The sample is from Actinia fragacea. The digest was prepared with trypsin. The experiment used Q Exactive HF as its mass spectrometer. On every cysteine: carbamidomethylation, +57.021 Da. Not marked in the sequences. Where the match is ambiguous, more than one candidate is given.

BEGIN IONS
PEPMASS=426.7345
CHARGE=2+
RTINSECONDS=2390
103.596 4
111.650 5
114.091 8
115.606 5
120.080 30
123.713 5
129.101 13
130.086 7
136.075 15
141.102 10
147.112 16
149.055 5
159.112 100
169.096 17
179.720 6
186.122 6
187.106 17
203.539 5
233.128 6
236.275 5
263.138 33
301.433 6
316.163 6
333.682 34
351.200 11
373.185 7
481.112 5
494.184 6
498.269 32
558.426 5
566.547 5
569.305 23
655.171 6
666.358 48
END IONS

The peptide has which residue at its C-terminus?
K, that is, lysine.

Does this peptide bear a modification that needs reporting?
No reportable modification.

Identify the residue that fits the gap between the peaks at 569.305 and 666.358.
That is a gap of 97.053, so it matches proline (P) (residue mass 97.053).

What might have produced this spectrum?
1) SVPAFGFK (0.98)

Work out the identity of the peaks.
y1 147.112
y3 351.200
y4 498.269
y5 569.305
y6 666.358
y6²⁺ 333.682
b2 187.106
y1-H2O 129.101
y1-NH3 130.086
b2-H2O 169.096
a2 159.112
internal PAF 316.163
internal PAFG 373.185
immonium F 120.080

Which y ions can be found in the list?
y1, y3, y4, y5 and y6.

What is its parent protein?
Integrin beta (LOC116296725, A0A6P8I7I9, Actinia tenebrosa), residues 194 to 201.